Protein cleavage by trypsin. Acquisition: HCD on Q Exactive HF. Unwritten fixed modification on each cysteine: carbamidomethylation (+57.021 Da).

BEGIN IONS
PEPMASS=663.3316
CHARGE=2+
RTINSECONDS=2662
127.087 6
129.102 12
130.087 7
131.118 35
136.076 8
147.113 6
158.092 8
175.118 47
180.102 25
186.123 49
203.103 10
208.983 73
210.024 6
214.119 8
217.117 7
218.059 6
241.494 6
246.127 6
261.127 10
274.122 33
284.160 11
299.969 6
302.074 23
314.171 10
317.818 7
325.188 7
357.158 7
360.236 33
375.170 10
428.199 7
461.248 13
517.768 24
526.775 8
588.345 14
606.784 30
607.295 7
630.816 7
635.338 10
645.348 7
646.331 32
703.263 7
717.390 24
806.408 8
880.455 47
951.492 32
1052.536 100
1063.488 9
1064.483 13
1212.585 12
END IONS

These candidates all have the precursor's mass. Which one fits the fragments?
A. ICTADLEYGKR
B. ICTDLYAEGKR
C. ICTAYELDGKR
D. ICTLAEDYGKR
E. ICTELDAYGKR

Option C: ICTAYELDGKR. Matched b and y ions: 10 for A, 9 for B, 12 for C, 9 for D and 9 for E.

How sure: very strong
What each peak is: 1052.536 = y9, 186.123 = int GK, 175.118 = y1, 880.455 = y7, 360.236 = y3, 274.122 = b2, 951.492 = y8, 606.784 = y10 2+, 717.390 = y6, 517.768 = y9-H2O 2+, 588.345 = y5, 1212.585 = y10, 375.170 = b3, 526.775 = y9 2+, 136.076 = immonium Y, 158.092 = y1-NH3, 428.199 = b4-H2O, 357.158 = b3-H2O, 246.127 = a2